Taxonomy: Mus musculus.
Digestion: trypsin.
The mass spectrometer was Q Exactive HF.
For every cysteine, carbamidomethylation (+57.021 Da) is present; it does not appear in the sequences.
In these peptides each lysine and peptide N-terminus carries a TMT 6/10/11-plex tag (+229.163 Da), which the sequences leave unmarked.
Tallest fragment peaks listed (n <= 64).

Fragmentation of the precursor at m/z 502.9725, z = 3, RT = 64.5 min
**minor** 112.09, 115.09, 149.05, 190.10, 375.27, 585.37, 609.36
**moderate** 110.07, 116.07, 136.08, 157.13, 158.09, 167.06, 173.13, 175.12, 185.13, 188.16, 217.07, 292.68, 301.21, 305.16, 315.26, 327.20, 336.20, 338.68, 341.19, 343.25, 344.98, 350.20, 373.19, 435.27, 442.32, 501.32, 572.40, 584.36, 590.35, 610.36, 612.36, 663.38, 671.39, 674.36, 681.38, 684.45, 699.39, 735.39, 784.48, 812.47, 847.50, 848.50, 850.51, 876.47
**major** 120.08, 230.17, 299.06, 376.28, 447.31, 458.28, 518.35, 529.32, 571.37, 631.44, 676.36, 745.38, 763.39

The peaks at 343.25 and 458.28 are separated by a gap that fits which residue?
The two peaks differ by 115.03; this matches aspartate (D), residue mass 115.03.

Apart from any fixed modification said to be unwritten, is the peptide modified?
Yes, as follows: oxidation on M4.

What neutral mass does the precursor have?
With 1.00728 as the proton mass, (m/z − 1.00728) × 3 = 1505.896 Da.

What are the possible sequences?
LDAM[Oxidation]SLLAAK (confident)

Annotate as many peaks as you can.
  376.28 y1+ +K
  447.31 y2+ +A
  518.35 y3+ +A
  631.44 y4+ +L
  343.25 b1+ +L
  458.28 b2+ +D
  529.32 b3+ +A
  676.36 b4+ +M[Oxidation]
  763.39 b5+ +S
  876.47 b6+ +L
  612.36 b4-CH4SO+
  699.39 b5-CH4SO+
  745.38 b5-H2O+
  812.47 b6-CH4SO+
  315.26 a1+
  501.32 a3+
  735.39 a5+
  157.13 LA-CO internal
  185.13 LA internal
  230.17 whole tag